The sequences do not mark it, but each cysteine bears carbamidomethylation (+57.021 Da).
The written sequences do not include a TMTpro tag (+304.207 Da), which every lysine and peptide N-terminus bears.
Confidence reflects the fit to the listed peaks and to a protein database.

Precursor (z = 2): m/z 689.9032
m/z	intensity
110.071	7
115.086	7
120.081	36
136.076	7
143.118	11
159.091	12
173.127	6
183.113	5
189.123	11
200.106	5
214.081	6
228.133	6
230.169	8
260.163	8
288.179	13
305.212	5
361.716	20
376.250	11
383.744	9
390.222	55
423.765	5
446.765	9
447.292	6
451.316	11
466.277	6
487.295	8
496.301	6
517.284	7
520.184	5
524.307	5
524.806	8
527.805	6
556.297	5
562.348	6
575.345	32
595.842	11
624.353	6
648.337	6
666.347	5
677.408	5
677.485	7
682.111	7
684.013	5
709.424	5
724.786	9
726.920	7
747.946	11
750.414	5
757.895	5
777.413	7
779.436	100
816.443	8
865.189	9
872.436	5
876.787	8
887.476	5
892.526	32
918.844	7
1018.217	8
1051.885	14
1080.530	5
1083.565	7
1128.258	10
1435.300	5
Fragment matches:
- 779.436: b5
- 120.081: imm. F
- 575.345: b3
- 892.526: b6
- 376.250: b1
- 189.123: y2
- 487.295: y6
- 260.163: y3
- 447.292: b2
- 228.133: internal-VGA
Possible identities: {"AAQFGLVGAAGL": "99%"}
Precursor mass error: -1.6 ppm | Share of listed intensity explained: 36% | Backbone bonds with an ion: 7 of 11 | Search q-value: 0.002 | Protein: Elastin (ELN, P15502) | Taxon: Homo sapiens | Termini: one end was not made by the enzyme

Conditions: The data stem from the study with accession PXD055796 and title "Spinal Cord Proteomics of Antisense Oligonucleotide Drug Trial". The specimen is from Homo sapiens. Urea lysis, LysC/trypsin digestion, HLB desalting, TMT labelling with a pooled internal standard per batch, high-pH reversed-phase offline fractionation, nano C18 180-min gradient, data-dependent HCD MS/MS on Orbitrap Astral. Sample conditions: run type: fraction series; material: spinal cord tissue; extract: high-pH reversed-phase peptide fraction; fraction: 06. Digestion was done with trypsin. Acquired on Orbitrap Astral with HCD.